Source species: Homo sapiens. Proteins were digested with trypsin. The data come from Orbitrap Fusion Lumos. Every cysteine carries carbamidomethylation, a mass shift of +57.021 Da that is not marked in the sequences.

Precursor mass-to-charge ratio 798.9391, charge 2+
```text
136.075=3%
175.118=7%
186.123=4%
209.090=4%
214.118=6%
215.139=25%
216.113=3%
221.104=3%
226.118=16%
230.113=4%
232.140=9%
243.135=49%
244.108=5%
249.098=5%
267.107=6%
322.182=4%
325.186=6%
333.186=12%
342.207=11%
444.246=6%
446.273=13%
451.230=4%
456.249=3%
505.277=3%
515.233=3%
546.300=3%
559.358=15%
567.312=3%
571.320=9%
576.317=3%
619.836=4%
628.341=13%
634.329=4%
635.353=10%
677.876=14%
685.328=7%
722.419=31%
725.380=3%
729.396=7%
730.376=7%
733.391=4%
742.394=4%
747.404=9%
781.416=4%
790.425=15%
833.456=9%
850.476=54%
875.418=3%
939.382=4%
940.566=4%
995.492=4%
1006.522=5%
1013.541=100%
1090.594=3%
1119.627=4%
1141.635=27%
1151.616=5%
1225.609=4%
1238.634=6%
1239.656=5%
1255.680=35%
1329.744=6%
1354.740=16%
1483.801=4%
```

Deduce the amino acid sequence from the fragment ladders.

The 2+ precursor ion, m/z 798.9391, has neutral mass 1595.864 Da.

y series from the C-terminal end, starting value H2O + H+ (19.018):
y1 175.118: +156.100 = R
y2 232.140: +57.022 = G
y3 333.186: +101.046 = T
y4 446.273: +113.087 = L/I
y5 559.358: +113.085 = L/I
y6 722.419: +163.061 = Y
y7 850.476: +128.057 = Q
y8 1013.541: +163.065 = Y
y9 1141.635: +128.094 = K
y10 1255.680: +114.045 = N
y11 1354.740: +99.060 = V
y12 1483.801: +129.061 = E
Interval from the last y ion to the full peptide (MH+): 113.07 = L/I

b ladder, starting at 1.007 for a proton, read from the N-terminus:
b2 243.135: +242.128 = possibly E + L/I, or K + N
b3 342.207: +99.072 = V
b4 456.249: +114.042 = N
b6 747.404: +291.155 = possibly K + Y
b 1151.616: +404.212 = a stretch of undetermined residues

Peptide matched to the spectrum: LEVNKYQYLLTGR, computed mass 1595.867 Da. The mass differences alone cannot distinguish L from I.

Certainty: confident, 99%
Identified fragments:
  136.075 imm. Y
  175.118 y1
  186.123 int(VN-CO)
  214.118 int(VN)
  215.139 a2
  232.140 y2
  243.135 b2
  333.186 y3
  342.207 b3
  446.273 y4
  456.249 b4
  505.277 int(VNKY)
  559.358 y5
  567.312 b5-NH3
  571.320 y9++
  576.317 b9++
  619.836 y10-NH3++
  628.341 y10++
  677.876 y11++
  722.419 y6
  729.396 b6-H2O
  730.376 b6-NH3
  733.391 y12-H2O++
  742.394 y12++
  747.404 b6
  790.425 precursor-NH3++
  833.456 y7-NH3
  850.476 y7
  1013.541 y8
  1141.635 y9
  1151.616 b9
  1238.634 y10-NH3
  1255.680 y10
  1354.740 y11
  1483.801 y12